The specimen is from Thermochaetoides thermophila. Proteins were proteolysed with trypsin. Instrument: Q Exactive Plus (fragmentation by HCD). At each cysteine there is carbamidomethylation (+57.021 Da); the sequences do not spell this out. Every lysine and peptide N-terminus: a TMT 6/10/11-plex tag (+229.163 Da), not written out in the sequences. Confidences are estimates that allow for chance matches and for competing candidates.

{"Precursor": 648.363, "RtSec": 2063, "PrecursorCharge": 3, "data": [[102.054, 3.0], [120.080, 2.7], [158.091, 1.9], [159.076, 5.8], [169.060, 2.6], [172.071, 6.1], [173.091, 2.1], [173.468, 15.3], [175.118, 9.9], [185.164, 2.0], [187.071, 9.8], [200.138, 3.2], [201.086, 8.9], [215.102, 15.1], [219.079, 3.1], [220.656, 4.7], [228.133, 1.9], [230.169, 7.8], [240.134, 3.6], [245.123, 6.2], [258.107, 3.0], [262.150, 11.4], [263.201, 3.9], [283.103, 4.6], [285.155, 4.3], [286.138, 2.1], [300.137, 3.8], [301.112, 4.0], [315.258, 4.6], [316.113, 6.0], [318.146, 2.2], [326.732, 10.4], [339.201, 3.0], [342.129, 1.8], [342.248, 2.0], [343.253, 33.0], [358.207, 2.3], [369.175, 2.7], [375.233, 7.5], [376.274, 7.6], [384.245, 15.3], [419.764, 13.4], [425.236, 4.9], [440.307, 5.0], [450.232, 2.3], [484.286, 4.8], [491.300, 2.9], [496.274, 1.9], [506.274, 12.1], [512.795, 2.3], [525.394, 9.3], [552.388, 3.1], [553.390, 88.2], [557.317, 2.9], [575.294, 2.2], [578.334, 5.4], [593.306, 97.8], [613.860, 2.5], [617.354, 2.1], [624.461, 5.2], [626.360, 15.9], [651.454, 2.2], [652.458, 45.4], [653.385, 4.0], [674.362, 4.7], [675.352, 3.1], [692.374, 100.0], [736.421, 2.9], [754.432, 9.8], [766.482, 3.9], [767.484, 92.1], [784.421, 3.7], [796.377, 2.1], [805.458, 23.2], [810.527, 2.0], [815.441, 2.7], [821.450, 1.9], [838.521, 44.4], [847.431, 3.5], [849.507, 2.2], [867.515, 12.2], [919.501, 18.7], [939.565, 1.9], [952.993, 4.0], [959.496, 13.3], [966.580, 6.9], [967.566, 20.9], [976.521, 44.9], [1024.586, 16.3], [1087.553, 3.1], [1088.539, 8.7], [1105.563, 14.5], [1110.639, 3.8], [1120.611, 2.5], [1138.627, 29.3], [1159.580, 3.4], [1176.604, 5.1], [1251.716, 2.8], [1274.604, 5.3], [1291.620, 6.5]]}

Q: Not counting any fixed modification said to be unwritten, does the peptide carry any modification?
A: No.

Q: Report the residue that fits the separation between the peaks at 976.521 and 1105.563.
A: Measured gap 129.042 versus residue mass 129.043: a match to glutamate (E).

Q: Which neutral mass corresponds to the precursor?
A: Using (m/z − 1.00728) × 3, the mass is 1942.067 Da.

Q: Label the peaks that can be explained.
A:
y1 +R 175.118
y2 +S 262.150
y3 +I 375.233
y4 +M 506.274
y5 +S 593.306
y6 +V 692.374
y7 +L 805.458
y8 +N 919.501
y9 +G 976.521
y10 +E 1105.563
y11 +A 1176.604
y12 +D 1291.620
b1 +L 343.253
b2 +P 440.307
b3 +I 553.390
b4 +V 652.458
b5 +D 767.484
b6 +A 838.521
b7 +E 967.566
b8 +G 1024.586
b9 +N 1138.627
b10 +L 1251.716
y1-17 158.091
y2-17 245.123
y3-17 358.207
y5-18 575.294
y6-18 674.362
y6-17 675.352
y9-17 959.496
y10-18 1087.553
y10-17 1088.539
y11-17 1159.580
y12-17 1274.604
b9-18 1120.611
a1 315.258
a3 525.394
a4 624.461
a6 810.527
a7 939.565
a9 1110.639
internal DA-28 159.076
internal GN 172.071
internal AE-28 173.091
internal DA 187.071
internal NL-28 200.138
internal AE 201.086
internal VD 215.102
internal SM 219.079
internal NL 228.133
internal AEG 258.107
internal EGN-18 283.103
internal GNL 285.155
internal VDA 286.138
internal VSM-18 300.137
internal EGN 301.112
internal DAE 316.113
internal VSM 318.146
internal PIVD 425.236
internal PIVDA 496.274
imm. E 102.054
intact tag 230.169

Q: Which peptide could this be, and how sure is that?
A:
1. LPIVDAEGNLVSMISR - 99%

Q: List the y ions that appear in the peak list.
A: y1, y2, y3, y4, y5, y6, y7, y8, y9, y10, y11 and y12.

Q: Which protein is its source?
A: Inosine-5'-monophosphate dehydrogenase (CTHT_0060430, G0SF13, Chaetomium thermophilum), residues 224 to 239.

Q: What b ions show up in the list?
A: b1, b2, b3, b4, b5, b6, b7, b8, b9 and b10.

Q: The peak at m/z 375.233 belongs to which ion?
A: m/z 375.233 is due to y3, that is, the last 3 residues (ISR), charge 1+.